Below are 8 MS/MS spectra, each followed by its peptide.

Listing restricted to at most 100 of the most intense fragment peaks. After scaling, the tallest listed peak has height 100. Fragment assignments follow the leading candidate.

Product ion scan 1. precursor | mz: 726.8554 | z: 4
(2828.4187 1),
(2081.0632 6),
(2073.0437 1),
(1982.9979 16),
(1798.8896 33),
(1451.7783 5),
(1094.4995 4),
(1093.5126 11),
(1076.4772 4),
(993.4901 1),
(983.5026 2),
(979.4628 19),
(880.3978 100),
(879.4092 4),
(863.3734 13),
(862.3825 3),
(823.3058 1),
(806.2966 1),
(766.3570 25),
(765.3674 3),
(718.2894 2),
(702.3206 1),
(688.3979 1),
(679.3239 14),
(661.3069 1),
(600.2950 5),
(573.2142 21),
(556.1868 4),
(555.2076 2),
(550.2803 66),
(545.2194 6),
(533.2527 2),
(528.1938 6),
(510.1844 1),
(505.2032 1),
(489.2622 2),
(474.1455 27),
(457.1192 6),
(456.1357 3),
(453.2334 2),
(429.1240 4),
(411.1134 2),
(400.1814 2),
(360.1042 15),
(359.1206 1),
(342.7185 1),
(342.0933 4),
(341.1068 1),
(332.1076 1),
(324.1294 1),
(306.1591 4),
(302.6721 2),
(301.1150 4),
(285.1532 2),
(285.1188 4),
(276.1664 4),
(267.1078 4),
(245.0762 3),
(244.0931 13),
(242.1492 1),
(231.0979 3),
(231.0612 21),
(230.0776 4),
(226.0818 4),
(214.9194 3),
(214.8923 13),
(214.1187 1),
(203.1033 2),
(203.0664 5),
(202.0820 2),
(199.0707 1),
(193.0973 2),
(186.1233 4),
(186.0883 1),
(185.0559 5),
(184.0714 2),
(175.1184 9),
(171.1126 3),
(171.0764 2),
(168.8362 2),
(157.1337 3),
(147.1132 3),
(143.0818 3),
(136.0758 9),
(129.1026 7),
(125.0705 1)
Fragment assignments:
y1-H2O: 129.10
imm(Y): 136.08
y1: 147.11
b3-H2O: 184.07
b3: 202.08
b4-H2O: 285.12
y4: 489.26
b6-H2O: 505.20
y17³⁺: 600.30
y6: 688.40
b9-NH3: 806.30
b9: 823.31
y19-NH3²⁺: 983.50
y17: 1798.89
y19: 1983.00
Suggested sequence: GGSTGYDNAVALPAGGRGDEEELAKENVK
Assignment confidence: 0.90
Calculated mass: 2903.3897 Da; Bonds covered: 7 of 28; Precursor neutral mass: 2903.392 Da

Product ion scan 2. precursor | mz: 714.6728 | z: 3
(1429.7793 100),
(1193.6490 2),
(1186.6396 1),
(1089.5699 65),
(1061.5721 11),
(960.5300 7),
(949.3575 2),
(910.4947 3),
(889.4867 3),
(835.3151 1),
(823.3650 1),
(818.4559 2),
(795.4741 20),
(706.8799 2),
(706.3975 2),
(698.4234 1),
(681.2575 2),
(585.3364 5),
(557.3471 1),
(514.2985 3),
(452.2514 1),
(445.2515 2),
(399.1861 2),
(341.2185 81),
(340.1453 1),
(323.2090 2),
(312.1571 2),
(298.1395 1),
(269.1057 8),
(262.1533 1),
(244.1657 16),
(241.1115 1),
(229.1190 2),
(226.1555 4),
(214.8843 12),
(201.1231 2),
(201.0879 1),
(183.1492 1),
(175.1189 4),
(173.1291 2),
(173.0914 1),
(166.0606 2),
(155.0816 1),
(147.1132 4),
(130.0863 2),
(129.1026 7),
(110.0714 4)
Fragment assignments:
imm(H): 110.07
y1: 175.12
a2: 241.11
b2: 269.11
b3: 340.15
y4: 514.30
y5: 585.34
y6: 698.42
y7: 795.47
y8: 910.49
b8: 949.36
y11: 1193.65
Suggested sequence: MHANQDHDPSVDPIAPLER
Assignment confidence: 0.90
Calculated mass: 2140.9960 Da; Bonds covered: 9 of 18; Precursor neutral mass: 2140.997 Da

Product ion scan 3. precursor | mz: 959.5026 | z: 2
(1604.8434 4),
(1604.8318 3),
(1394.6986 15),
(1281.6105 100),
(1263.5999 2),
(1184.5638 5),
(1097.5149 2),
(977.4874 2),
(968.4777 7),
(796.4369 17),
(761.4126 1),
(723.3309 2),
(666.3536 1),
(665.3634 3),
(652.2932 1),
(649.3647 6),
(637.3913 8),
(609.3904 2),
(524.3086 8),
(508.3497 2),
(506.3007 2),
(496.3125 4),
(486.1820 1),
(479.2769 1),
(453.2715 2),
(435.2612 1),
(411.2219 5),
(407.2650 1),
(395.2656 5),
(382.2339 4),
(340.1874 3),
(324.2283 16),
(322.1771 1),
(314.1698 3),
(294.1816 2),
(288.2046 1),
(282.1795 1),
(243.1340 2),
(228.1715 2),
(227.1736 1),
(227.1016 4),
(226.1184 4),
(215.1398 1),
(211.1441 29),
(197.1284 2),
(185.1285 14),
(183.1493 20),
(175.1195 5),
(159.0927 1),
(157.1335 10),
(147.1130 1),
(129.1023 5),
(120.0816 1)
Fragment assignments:
imm(F): 120.08
a2: 157.13
y1: 175.12
int. PI-CO: 183.15
b2: 185.13
int. TI-H2O: 197.13
int. PI: 211.14
int. TI: 215.14
int. EP: 227.10
int. IL: 227.17
int. LE: 243.13
y2: 288.20
b3: 314.17
int. LEP-H2O: 322.18
int. PIL: 324.23
int. LEP: 340.19
b4: 411.22
int. LEPI: 453.27
int. PSEGD: 486.18
a5: 496.31
b5-H2O: 506.30
b5: 524.31
b6: 637.39
y5: 649.36
y6: 796.44
y8: 968.48
y9: 1097.51
y10: 1184.56
y11-H2O: 1263.60
y11: 1281.61
y12: 1394.70
y14: 1604.83
Suggested sequence: ALEPILPSEGDFPYTIR
Assignment confidence: 0.99
Calculated mass: 1916.9884 Da; Bonds covered: 12 of 16; Precursor neutral mass: 1916.991 Da

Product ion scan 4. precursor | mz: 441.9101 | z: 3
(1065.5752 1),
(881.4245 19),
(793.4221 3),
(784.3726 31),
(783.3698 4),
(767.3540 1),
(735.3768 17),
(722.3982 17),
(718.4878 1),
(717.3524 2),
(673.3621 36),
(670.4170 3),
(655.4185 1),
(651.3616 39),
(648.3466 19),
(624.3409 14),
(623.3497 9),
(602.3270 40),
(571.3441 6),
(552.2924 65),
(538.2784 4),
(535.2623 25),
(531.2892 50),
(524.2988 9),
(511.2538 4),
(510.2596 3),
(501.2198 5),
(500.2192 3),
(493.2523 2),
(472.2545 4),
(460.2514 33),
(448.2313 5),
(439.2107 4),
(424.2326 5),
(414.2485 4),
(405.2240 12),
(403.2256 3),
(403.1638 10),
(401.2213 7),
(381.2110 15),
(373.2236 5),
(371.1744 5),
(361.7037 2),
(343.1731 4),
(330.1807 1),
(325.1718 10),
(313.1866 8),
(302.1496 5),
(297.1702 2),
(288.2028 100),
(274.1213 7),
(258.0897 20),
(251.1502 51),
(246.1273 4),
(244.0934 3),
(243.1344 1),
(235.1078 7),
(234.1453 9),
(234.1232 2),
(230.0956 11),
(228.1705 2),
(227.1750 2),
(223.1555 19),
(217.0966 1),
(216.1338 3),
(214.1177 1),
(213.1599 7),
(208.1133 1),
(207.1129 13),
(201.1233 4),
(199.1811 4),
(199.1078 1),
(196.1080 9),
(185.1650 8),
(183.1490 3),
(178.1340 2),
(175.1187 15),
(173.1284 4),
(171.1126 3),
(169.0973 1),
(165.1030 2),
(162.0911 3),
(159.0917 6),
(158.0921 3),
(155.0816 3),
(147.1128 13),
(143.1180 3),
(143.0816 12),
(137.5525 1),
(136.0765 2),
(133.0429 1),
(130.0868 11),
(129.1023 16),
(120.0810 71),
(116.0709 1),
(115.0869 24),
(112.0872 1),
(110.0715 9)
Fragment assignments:
imm(H): 110.07
imm(R-NH3): 112.09
int. AA-CO: 115.09
imm(F): 120.08
int. AA: 143.08
int. VA-CO: 143.12
int. PG: 155.08
y1-NH3: 158.09
int. VA: 171.11
y1: 175.12
int. AAA: 214.12
a2: 223.16
int. AGD: 244.09
b2: 251.15
y2: 288.20
int. PGF: 302.15
int. VAAA: 313.19
b7²⁺: 361.70
int. PGFV: 401.22
y3: 403.23
b4: 405.22
y4: 460.25
int. PGFVA: 472.25
a5: 524.30
y5: 531.29
b5: 552.29
y6: 602.33
b6: 651.36
y7: 673.36
b7: 722.40
Suggested sequence: HLPGFVAAAGDLR
Assignment confidence: 0.99
Calculated mass: 1322.7095 Da; Bonds covered: 10 of 12; Precursor neutral mass: 1322.708 Da

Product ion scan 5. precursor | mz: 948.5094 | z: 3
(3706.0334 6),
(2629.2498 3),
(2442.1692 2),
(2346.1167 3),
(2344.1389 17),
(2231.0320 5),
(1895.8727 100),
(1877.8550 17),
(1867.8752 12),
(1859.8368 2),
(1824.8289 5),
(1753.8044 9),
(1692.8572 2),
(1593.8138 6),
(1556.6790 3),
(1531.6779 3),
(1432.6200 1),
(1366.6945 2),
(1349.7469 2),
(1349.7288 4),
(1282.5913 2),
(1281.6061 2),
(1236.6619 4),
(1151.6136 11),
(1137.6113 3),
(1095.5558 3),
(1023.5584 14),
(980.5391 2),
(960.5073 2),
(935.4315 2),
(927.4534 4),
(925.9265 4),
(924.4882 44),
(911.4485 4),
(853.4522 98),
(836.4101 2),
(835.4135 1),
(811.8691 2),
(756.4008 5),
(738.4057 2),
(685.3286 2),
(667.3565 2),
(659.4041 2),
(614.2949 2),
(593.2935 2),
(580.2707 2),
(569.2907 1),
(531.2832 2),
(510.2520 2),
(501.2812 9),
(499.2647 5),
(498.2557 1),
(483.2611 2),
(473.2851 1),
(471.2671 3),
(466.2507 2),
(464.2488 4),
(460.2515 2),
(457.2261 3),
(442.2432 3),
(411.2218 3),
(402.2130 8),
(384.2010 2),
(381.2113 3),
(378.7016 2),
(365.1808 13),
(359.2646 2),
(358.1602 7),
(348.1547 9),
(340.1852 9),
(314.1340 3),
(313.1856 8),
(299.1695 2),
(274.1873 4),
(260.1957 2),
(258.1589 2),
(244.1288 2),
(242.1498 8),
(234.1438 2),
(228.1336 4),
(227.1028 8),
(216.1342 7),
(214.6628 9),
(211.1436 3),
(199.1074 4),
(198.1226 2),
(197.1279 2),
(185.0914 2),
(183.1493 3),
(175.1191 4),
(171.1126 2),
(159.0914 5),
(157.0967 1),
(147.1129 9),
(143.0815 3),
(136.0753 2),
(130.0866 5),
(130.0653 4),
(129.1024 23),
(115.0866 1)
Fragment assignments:
a2: 115.09
b2: 143.08
imm(W): 159.09
y1: 175.12
b3: 242.15
y2: 274.19
int. QVA: 299.17
b4: 313.19
int. IED: 358.16
y7²⁺: 378.70
y4-H2O: 442.24
int. VIED: 457.23
y4: 460.25
a5: 471.27
b5: 499.26
y5: 531.28
int. PPQAGE: 580.27
b6: 614.29
b7: 685.33
y7: 756.40
y8-NH3: 836.41
y8: 853.45
y9: 924.49
b9: 927.45
b18²⁺: 960.51
y10: 1023.56
b11: 1137.61
y11: 1151.61
b12: 1236.66
b13: 1349.75
b15: 1593.81
Suggested sequence: AAVAWDANKPLVIEDVQVAPPQAGEVR
Assignment confidence: 0.99
Calculated mass: 2842.4977 Da; Bonds covered: 20 of 26; Precursor neutral mass: 2842.506 Da

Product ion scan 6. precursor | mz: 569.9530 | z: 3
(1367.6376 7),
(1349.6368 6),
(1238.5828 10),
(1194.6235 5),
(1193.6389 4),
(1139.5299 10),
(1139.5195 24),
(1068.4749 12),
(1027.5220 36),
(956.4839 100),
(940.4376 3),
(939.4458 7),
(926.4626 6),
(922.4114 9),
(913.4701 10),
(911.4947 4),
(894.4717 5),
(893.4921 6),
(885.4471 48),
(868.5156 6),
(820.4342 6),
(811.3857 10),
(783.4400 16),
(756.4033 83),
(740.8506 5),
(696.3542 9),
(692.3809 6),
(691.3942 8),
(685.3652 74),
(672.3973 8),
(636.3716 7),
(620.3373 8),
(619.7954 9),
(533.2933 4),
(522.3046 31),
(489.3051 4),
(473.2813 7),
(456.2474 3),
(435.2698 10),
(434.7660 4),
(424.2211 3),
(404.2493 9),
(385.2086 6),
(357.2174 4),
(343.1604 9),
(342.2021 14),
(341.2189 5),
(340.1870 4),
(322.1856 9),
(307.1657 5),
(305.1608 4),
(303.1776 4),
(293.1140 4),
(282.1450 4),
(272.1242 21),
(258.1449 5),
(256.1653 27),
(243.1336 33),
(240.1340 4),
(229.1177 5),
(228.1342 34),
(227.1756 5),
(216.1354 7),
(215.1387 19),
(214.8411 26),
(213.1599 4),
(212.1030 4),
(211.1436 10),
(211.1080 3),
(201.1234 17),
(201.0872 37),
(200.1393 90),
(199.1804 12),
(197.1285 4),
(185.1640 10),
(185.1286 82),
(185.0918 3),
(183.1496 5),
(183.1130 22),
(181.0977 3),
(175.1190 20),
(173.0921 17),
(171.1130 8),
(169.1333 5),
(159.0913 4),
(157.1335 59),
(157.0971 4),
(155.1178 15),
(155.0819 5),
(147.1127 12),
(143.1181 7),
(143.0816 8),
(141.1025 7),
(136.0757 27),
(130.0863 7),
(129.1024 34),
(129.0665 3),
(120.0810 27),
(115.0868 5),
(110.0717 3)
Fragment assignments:
y1-H2O: 129.10
y1-NH3: 130.09
imm(Y): 136.08
y1: 147.11
a2: 200.14
b2-NH3: 211.11
b2: 228.13
y2-H2O: 258.14
b3: 341.22
int. IEV: 342.20
y3: 404.25
y4: 533.29
y10²⁺: 619.80
y5: 696.35
y12²⁺: 740.85
y6: 811.39
y7-NH3: 922.41
y7: 939.45
y8: 1068.47
y9: 1139.52
y10: 1238.58
y11-H2O: 1349.64
y11: 1367.64
Suggested sequence: NLIEVAEQDYEKEK
Assignment confidence: 0.99
Calculated mass: 1706.8363 Da; Bonds covered: 11 of 13; Precursor neutral mass: 1706.837 Da

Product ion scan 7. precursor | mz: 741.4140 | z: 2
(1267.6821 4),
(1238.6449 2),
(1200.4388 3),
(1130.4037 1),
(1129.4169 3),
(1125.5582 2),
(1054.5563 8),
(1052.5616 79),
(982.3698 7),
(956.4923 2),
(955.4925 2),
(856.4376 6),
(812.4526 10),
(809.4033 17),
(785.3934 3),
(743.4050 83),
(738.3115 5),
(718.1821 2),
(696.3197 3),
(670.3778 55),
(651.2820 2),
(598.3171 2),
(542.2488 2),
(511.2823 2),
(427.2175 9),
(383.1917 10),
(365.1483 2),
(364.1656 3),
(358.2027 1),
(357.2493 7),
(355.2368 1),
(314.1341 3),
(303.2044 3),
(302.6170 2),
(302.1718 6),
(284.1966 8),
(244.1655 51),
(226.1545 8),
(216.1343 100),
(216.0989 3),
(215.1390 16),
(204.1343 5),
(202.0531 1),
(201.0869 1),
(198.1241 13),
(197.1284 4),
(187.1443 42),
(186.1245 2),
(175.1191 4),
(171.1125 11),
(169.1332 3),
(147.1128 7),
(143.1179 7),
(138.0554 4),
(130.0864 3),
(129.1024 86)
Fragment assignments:
y1-H2O: 129.10
y1-NH3: 130.09
int. VA-CO: 143.12
y1: 147.11
int. VA: 171.11
a2: 187.14
b2-H2O: 197.13
int. SK-H2O: 198.12
b2: 215.14
int. SK: 216.13
y2-H2O: 226.15
y2: 244.17
b3: 302.17
int. PSE: 314.13
y3: 357.25
int. PVAD: 383.19
int. PSEL: 427.22
y6: 670.38
y7: 785.39
b8: 812.45
y8: 856.44
y9: 955.49
y9 13C: 956.49
y10: 1052.56
b11: 1125.56
b12: 1238.64
y12: 1267.68
Suggested sequence: TISKPVADPSELPK
Assignment confidence: 0.99
Calculated mass: 1480.8137 Da; Bonds covered: 10 of 13; Precursor neutral mass: 1480.813 Da

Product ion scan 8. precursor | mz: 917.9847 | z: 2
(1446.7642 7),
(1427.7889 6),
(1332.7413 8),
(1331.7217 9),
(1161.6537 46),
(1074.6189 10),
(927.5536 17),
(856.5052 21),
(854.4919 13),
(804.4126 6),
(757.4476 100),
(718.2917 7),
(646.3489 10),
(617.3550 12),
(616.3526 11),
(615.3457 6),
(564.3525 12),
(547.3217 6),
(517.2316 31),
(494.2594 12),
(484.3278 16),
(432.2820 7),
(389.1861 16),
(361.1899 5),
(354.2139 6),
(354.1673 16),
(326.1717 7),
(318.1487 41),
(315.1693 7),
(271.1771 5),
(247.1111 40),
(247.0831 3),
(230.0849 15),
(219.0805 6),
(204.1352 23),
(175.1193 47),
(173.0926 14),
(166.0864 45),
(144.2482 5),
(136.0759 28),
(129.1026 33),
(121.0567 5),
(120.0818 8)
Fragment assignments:
imm(F): 120.08
y1-H2O: 129.10
int. M(+15.99)A: 219.08
b2: 247.11
b3: 318.15
int. PID: 326.17
a4: 361.19
b4: 389.19
y4: 432.28
y7: 757.45
y9: 927.55
y10: 1074.62
y11: 1161.65
Suggested sequence: VM(+15.99)AADGLSFAVPIDSVVK
Assignment confidence: 0.99
Calculated mass: 1833.9546 Da; Bonds covered: 8 of 17; Precursor neutral mass: 1833.955 Da

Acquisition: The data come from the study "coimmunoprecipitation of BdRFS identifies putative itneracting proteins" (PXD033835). Material from Brachypodium distachyon was analysed. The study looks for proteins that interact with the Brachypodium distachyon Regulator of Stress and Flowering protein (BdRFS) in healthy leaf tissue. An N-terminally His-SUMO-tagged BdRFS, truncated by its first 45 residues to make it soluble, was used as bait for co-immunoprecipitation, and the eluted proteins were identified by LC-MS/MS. Co-IP eluates run briefly on 12.5% SDS-PAGE, excised as single band, reduced, alkylated, in-gel trypsin digested; nanoLC on C18 PepMap 25 cm, 30 min gradient; Q Exactive HF-X top-15 DDA with HCD. Enzyme used for proteolysis: trypsin. Fragment peaks have been charge-reduced to 1+ wherever their charge could be determined.